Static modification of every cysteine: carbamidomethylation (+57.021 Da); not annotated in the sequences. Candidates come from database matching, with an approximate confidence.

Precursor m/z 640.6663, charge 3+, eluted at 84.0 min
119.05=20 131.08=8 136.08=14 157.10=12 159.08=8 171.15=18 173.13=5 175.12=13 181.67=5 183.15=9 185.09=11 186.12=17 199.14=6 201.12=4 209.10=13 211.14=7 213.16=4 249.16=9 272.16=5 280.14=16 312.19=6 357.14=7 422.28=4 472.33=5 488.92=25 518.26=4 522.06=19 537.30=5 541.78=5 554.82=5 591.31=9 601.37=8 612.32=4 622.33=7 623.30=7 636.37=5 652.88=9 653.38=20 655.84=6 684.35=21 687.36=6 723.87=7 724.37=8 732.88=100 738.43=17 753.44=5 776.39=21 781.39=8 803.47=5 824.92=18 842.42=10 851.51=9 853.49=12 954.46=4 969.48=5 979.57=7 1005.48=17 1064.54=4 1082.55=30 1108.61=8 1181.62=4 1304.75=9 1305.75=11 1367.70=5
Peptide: SALPSPGSDEQLHELIAR
Reliability: 99%
Theoretical neutral mass: 1918.9749 Da; Explained intensity: 47%; Cleavages seen: 15 of 17; Protein: Probable diacyglycerol O-acyltransferase tgs3 (tgs3, P9WKC5); Taxon: Mycobacterium tuberculosis; Observed mass: 1918.977 Da
Fragment ions: 131.08 a2; 157.10 int. PS-CO; 159.08 b2; 175.12 y1; 183.15 int. LP-CO; 185.09 int. PS; 211.14 int. LP; 272.16 b3; 357.14 int. PGSD; 472.33 y4; 554.82 y9^2; 601.37 y5; 612.32 y10^2; 655.84 y11^2; 684.35 y12^2; 723.87 y13-H2O^2; 724.37 y13-NH3^2; 732.88 y13^2; 738.43 y6; 776.39 y14^2; 781.39 b15^2; 824.92 y15^2; 851.51 y7; 979.57 y8; 1108.61 y9; 1367.70 y12

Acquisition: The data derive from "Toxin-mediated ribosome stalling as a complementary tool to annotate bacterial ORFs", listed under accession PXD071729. The biological source of the sample is Mycobacterium tuberculosis H37Rv. Digested with trypsin. Run on Orbitrap Eclipse.